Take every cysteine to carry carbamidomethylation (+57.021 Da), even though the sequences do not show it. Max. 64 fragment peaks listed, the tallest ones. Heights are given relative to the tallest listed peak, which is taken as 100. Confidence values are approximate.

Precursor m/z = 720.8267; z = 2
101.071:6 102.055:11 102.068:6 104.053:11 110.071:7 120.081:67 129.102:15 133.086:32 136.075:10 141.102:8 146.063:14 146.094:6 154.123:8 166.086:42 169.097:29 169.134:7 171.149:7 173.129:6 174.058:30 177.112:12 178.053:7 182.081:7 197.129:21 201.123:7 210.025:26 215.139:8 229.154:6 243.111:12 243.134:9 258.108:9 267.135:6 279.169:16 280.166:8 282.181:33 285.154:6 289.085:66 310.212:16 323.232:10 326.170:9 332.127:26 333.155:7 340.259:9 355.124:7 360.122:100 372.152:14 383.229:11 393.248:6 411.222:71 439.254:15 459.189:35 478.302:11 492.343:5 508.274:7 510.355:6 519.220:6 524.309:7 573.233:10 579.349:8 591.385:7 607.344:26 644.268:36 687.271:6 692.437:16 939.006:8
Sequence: (ac)-MDAVNAFNQELF [0.99]
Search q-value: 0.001 | Source protein: SR-related and CTD-associated factor 4 (SCAF4, O95104) | Protein positions: 1-12 | Precursor neutral mass: 1439.639 Da | Order taken from the database: F7-E10
Fragment ions: 101.071 = immonium Q | 102.055 = immonium E | 104.053 = immonium M | 120.081 = immonium F | 146.063 = a1 | 166.086 = y1 | 174.058 = b1 | 215.139 = internal EL-CO | 243.134 = internal EL | 258.108 = internal QE | 279.169 = y2 | 285.154 = internal AVN | 289.085 = b2 | 332.127 = a3 | 333.155 = internal NAF | 360.122 = b3 | 372.152 = internal NQE | 459.189 = b4 | 519.220 = internal FNQE | 573.233 = b5 | 644.268 = b6

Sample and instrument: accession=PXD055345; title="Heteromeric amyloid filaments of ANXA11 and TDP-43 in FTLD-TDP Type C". The sample was sourced from Homo sapiens. Recorded for this sample: material: prefrontal cortex, sarkosyl-insoluble filament extract; clinical group: FTLD-TDP type C; extract: sarkosyl-insoluble, chymotrypsin digest; fraction: 4. The digest was prepared with chymotrypsin. Setup: Q Exactive Plus, HCD.